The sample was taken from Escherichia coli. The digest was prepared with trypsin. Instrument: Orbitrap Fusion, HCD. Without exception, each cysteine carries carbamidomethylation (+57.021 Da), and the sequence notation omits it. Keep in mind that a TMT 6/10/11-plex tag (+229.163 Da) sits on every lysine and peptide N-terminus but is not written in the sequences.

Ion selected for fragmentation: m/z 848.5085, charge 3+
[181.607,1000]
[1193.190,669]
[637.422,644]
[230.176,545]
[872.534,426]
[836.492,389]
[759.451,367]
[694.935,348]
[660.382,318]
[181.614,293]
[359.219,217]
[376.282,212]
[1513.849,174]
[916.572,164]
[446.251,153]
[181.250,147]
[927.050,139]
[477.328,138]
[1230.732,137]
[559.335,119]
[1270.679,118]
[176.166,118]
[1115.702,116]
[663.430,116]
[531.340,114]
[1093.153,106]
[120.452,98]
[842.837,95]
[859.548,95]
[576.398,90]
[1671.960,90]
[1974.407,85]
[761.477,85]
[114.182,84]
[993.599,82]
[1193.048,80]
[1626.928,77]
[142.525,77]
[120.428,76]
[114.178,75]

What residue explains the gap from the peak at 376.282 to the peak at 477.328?
Observed 101.046, residue mass 101.048, matched to threonine (T).

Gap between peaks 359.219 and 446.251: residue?
The interval measures 87.032 and matches serine (S), residue mass 87.032.

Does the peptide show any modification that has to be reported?
Negative.

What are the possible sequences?
ESITVLPADDKGPVSVTK
Confidence in the match: 99%

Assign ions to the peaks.
637.422: y8^2+ | 872.534: b6 | 836.492: y12^2+ | 759.451: b5 | 694.935: y9^2+ | 660.382: b4 | 359.219: b1 | 376.282: y1 | 916.572: y7 | 446.251: b2 | 477.328: y2 | 559.335: b3 | 1270.679: b10 | 663.430: y4 | 531.340: a3 | 1093.153: y17^2+ | 842.837: prec-NH3^3+ | 859.548: y6 | 576.398: y3 | 1671.960: y12

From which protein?
Valine--tRNA ligase (valS, Q8XCB3), residues 851 to 868.

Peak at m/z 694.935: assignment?
The peak at m/z 694.935 belongs to y9^2+, i.e. the last 9 residues (DKGPVSVTK), charge 2+.

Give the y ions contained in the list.
y1, y2, y3, y4, y6, y7, y8, y9, y12 and y17.